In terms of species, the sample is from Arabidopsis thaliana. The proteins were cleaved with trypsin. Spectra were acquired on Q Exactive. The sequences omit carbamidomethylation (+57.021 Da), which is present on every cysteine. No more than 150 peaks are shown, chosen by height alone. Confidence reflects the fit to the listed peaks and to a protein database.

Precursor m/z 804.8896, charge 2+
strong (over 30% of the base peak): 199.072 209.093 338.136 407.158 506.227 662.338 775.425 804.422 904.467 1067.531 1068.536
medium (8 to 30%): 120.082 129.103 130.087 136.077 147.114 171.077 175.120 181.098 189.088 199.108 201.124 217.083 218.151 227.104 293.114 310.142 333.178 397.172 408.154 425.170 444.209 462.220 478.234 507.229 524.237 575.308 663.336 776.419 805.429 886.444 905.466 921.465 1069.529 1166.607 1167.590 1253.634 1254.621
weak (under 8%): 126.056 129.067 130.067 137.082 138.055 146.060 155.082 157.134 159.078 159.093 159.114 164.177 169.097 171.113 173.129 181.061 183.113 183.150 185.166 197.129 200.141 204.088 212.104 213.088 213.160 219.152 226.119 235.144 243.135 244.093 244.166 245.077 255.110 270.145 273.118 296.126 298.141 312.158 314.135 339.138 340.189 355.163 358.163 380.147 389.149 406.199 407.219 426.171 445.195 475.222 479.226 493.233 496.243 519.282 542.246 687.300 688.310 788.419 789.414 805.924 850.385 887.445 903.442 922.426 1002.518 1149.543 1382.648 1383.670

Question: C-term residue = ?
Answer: Lysine, i.e. K.

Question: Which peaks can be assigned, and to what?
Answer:
  147.11 y1
  218.15 y2
  333.18 y3
  462.22 y4
  575.31 y5
  662.34 y6
  775.43 y7
  904.47 y8
  1067.53 y9
  1166.61 y10
  1253.63 y11
  227.10 b2
  542.25 b5
  129.10 y1-H2O
  130.09 y1-NH3
  200.14 y2-H2O
  201.12 y2-NH3
  444.21 y4-H2O
  445.20 y4-NH3
  209.09 b2-H2O
  338.14 b3-H2O
  425.17 b4-H2O
  524.24 b5-H2O
  687.30 b6-H2O
  199.11 a2
  189.09 int ES-CO
  199.07 int ES-H2O
  217.08 int ES
  243.14 int EL
  245.08 int ED
  293.11 int YE
  296.13 int PES-H2O
  314.14 int PES
  358.16 int IED
  406.20 int YEL
  493.23 int YELS
  136.08 imm Y
  137.08 imm Y M+1
  219.15 y2 M+1
  339.14 b3-H2O M+1
  426.17 b4-H2O M+1
  663.34 y6 M+1
  905.47 y8 M+1
  1068.54 y9 M+1

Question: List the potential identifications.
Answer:
#1 EPESVYELSIEDAK - high

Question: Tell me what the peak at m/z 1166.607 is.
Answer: The ion y10 gives the peak at m/z 1166.607; it corresponds to the last 10 residues (VYELSIEDAK), charge 1+.

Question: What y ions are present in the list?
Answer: y1, y2, y3, y4, y5, y6, y7, y8, y9, y10 and y11.